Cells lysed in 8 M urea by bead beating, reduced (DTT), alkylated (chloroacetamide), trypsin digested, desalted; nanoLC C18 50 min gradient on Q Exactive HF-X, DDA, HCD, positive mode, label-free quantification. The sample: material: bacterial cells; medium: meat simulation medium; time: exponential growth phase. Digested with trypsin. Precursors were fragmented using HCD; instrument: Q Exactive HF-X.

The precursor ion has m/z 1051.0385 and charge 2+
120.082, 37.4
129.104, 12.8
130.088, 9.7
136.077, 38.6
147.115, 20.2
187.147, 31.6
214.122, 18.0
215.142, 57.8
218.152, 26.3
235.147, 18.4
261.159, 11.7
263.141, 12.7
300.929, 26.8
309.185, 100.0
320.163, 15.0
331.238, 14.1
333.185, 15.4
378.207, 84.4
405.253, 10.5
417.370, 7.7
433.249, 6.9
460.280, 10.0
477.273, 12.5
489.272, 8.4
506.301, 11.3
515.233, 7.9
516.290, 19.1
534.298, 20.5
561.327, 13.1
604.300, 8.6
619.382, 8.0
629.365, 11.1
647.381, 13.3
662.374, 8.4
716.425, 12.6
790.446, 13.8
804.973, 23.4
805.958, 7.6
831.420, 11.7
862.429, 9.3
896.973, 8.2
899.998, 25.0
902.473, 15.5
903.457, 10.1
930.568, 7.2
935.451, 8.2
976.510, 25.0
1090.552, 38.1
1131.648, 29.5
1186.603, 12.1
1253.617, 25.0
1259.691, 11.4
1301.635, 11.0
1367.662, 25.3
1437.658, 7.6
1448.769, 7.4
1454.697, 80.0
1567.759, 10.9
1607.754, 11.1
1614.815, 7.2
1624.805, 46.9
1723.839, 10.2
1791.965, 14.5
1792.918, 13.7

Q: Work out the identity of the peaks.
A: {"y1-H2O": 129.104, "y1-NH3": 130.088, "Imm-Y": 136.077, "y1": 147.115, "a2": 187.147, "b2": 215.142, "y2": 218.152, "int(YV-CO)": 235.147, "int(YV)": 263.141, "int(YVG)": 320.163, "y3": 331.238, "b3": 378.207, "int(LYVG)": 433.249, "y4": 460.280, "b4": 477.273, "a5": 506.301, "b5-H2O": 516.290, "b5": 534.298, "y5": 561.327, "b6-H2O": 629.365, "b6": 647.381, "y6": 662.374, "y7": 790.446, "y16^2": 862.429, "y17-NH3^2": 935.451, "y9": 976.510, "y10": 1090.552, "y11": 1253.617, "y12": 1367.662, "y13-NH3": 1437.658, "y13": 1454.697, "y14": 1567.759, "y15-NH3": 1607.754, "y15": 1624.805}

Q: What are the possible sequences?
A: TLYVGISNYNGEQTTEIAK
Chance of being right: 99%

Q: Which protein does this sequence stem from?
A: Aldo/keto reductase (KIJ12_09370, A0A9Q3SYU6, Leuconostoc gasicomitatum), residues 161 to 179.

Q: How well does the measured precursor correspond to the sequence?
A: The calculated m/z equals 1051.0260; accordingly, the error equals +11.9 ppm.

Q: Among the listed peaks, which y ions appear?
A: y1, y2, y3, y4, y5, y6, y7, y9, y10, y11, y12, y13, y14, y15 and y16.